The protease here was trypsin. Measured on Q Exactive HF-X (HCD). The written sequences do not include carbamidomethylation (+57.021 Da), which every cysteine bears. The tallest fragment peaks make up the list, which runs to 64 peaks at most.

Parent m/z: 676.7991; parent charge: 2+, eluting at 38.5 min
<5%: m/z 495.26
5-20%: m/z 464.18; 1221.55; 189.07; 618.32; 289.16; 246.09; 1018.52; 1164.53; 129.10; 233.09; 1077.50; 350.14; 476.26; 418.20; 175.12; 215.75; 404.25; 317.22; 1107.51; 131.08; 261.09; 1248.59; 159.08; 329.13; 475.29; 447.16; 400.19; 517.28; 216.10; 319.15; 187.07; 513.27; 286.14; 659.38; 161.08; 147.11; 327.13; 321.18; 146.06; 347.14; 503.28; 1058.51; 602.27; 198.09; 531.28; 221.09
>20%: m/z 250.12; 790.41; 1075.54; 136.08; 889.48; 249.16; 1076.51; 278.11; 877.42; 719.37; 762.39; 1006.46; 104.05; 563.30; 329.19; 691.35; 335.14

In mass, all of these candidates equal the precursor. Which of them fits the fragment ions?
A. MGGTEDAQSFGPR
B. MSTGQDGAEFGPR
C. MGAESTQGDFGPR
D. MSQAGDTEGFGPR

A (MGGTEDAQSFGPR). Per candidate, the matched b and y ions number 14 for A, 4 for B, 7 for C and 6 for D.

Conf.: 99%
Peak assignments: imm(M) 104.05; a2 161.08; y1 175.12; b2 189.07; int(GGT-H2O) 198.09; int(GGT) 216.10; b3 246.09; a4 319.15; b4-H2O 329.13; y3 329.19; b4 347.14; y4 476.26; y5 563.30; y12-H2O++ 602.27; y6 691.35; y7 762.39; y8 877.42; y9 1006.46; y10 1107.51; y11 1164.53; y12 1221.55